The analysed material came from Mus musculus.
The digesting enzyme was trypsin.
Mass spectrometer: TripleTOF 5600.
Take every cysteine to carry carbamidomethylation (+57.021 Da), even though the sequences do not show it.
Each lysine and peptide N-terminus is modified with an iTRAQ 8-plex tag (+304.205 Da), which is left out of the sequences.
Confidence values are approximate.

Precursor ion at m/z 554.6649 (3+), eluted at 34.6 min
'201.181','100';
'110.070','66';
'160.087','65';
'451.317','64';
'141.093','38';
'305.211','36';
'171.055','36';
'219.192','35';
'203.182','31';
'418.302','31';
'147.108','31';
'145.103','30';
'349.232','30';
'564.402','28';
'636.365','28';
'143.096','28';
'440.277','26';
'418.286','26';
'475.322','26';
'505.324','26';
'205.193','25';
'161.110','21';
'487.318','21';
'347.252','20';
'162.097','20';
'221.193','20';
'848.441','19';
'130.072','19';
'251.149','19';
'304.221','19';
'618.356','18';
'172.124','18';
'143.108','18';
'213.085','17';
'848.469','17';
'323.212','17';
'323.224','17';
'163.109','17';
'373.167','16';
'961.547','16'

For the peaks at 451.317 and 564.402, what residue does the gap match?
The distance between the peaks is 113.085, which fits the residue mass of leucine or isoleucine (L/I), 113.084.

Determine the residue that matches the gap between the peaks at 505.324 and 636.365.
Taking the difference yields 131.041, in agreement with methionine (M), residue mass 131.040.

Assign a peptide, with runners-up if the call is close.
ISMPDLHLK
Estimated probability: 99%

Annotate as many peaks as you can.
m/z 110.070: Imm-H
m/z 305.211: intact tag
m/z 418.302: b1
m/z 451.317: y1
m/z 487.318: b2-H2O
m/z 505.324: b2
m/z 564.402: y2
m/z 618.356: b3-H2O
m/z 636.365: b3
m/z 848.441: b5
m/z 961.547: b6

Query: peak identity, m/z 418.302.
The signal at m/z 418.302 is annotated b1: the first residue (I), charge 1+.

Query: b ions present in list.
b1, b2, b3, b5 and b6.